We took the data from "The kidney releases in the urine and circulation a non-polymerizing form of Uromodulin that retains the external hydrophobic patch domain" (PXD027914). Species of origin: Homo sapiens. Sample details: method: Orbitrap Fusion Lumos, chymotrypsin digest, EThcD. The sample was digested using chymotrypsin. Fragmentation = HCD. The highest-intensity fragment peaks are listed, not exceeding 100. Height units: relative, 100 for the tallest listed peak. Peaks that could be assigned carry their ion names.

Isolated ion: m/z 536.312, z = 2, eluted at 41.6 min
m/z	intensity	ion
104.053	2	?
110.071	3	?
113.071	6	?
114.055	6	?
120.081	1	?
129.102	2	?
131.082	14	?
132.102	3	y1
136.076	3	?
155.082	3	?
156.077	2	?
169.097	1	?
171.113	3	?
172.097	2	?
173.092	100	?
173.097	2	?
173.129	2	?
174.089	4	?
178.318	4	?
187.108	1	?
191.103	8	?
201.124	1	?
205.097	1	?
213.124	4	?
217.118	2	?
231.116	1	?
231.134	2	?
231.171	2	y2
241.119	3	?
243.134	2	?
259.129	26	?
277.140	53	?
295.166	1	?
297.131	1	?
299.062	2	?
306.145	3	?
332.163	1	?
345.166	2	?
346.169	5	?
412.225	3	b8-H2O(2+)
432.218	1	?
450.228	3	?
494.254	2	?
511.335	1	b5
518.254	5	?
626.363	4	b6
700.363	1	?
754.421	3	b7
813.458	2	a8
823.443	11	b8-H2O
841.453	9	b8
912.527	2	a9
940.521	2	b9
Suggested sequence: ALRAVDQSVL
P(correct): 0.90
Also possible: none close
PTMs: none; Elemental formula: C46H82N14O15; Intensity explained: 12%; Bond coverage: 5 of 9; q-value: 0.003; Peptide ends: one end was not made by the enzyme; Stretches of unproven order: A1-V5